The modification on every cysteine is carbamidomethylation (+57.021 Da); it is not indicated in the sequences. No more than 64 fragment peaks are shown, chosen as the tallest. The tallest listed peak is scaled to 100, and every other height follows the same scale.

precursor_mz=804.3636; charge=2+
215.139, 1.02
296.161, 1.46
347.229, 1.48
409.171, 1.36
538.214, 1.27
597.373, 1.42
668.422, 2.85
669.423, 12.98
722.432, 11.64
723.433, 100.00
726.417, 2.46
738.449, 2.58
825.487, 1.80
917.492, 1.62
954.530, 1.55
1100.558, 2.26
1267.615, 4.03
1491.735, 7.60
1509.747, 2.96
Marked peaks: 347.23 [y3 +SLK], 597.37 [y5 +HL], 726.42 [y6 +E], 825.49 [y7 +V], 954.53 [y8 +E], 1267.62 [y11-H3PO4], 215.14 [a2]
Sequences that fit: {"ELS[Phospho]DEEVEHLSLK": 0.90}
PTMs: phosphorylation on S3
Formula: C65H107N16O29P
Calculated monoisotopic mass: 1606.7127 Da
Precursor mass error: -0.1 ppm
Share of listed intensity explained: 8%
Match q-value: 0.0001
Source protein: S phase cyclin A-associated protein in the endoplasmic reticulum (SCAPER, Q9BY12)
Location: 830-842
Protein's organism: Homo sapiens
Precursor neutral mass: 1606.713 Da

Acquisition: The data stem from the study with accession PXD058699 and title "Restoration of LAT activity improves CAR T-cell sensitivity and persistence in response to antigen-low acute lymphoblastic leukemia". The sample comes from Homo sapiens. The enzyme used for digestion was trypsin. The peptides were measured on Q Exactive HF-X. Multiply charged fragments may be listed at their singly charged m/z, since the data were charge-deconvoluted.